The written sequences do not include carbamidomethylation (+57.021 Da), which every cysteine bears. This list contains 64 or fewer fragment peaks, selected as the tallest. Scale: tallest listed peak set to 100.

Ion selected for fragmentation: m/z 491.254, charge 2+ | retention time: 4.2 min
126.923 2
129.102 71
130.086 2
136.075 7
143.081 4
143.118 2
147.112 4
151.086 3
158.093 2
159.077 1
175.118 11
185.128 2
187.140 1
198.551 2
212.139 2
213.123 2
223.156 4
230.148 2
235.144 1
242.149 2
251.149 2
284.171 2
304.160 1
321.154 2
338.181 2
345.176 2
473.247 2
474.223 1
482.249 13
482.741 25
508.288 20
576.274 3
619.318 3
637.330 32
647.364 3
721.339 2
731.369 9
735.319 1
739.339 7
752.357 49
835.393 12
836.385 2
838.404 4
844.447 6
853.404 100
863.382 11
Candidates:
#1 KTDEGLYR (very strong)
Mods: none; Monoisotopic mass: 980.4927 Da; Bonds covered: 6 of 7; Residues whose order the peaks leave open: G5-L6
Peak labels: 136.075 -> imm Y, 158.093 -> y1-NH3, 175.118 -> y1, 212.139 -> b2-H2O, 213.123 -> b2-NH3, 230.148 -> b2, 321.154 -> y2-NH3, 338.181 -> y2, 345.176 -> b3, 474.223 -> b4, 482.249 -> parent-H2O²⁺, 482.741 -> parent-NH3²⁺, 508.288 -> y4, 619.318 -> y5-H2O, 637.330 -> y5, 735.319 -> y6-NH3, 752.357 -> y6, 835.393 -> y7-H2O, 836.385 -> y7-NH3, 853.404 -> y7

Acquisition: Protease: trypsin. Ion dissociation was performed by HCD.